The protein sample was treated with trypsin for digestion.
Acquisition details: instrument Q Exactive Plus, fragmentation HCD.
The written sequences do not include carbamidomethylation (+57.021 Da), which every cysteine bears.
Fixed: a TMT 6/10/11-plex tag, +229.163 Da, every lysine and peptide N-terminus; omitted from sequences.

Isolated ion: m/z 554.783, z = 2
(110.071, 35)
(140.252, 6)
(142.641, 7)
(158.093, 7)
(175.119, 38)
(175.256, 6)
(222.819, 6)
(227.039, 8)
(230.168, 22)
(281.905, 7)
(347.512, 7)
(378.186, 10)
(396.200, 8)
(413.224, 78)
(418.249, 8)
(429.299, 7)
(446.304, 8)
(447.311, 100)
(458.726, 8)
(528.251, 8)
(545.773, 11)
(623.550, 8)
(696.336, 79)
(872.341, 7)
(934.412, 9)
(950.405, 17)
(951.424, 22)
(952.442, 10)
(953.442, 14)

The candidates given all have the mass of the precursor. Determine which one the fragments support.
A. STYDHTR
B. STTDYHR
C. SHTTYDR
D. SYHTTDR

Choice A (STYDHTR).

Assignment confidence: strong
Labelled peaks: 696.336: b4 | 413.224: y3 | 175.119: y1 | 110.071: H immonium | 230.168: tag ion | 545.773: precursor-H2O^2 | 458.726: b6-H2O^2 | 418.249: b2 | 396.200: y3-NH3 | 528.251: y4 | 158.093: y1-NH3